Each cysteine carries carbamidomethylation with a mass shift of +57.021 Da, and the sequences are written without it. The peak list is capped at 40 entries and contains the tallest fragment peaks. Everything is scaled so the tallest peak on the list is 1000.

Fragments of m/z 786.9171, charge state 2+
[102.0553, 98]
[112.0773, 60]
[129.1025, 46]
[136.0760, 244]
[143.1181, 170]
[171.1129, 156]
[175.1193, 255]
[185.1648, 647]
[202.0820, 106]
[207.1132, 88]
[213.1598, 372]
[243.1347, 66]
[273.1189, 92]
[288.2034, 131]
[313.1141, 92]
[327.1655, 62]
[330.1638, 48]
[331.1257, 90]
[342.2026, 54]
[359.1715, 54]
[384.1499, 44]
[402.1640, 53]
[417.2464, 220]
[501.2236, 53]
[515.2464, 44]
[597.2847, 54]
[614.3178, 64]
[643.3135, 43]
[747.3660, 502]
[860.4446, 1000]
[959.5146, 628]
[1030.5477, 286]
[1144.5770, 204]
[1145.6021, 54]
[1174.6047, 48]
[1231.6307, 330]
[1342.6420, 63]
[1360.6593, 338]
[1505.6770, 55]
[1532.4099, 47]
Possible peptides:
1) VLESNAVLSQDELR	99%
Mods: none
Elemental formula: C66H113N19O25
Calculated monoisotopic mass: 1571.8155 Da
Bond coverage: 9 of 13
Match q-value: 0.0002
Protein: Neutral zinc metallopeptidase (TPE_1893, S5ZP14)
Interpreted peaks:
y7 860.4446
a2 185.1648
y8 959.5146
y6 747.3660
b2 213.1598
y12 1360.6593
y11 1231.6307
y9 1030.5477
y1 175.1193
y3 417.2464
internal AV-CO 143.1181
internal AV 171.1129
y2 288.2034
internal SN 202.0820
E immonium 102.0553
internal SNA 273.1189
internal ESN-H2O 313.1141
internal ESN 331.1257
internal LE 243.1347
b6 614.3178
b6-NH3 597.2847
b3 342.2026
internal ESNA 402.1640
internal LES 330.1638
y4-NH3 515.2464
y5-NH3 643.3135

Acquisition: Recorded for this sample: organism: Treponema pedis; material: cell pellet. Enzyme: trypsin. Mass spectrometer: Q Exactive.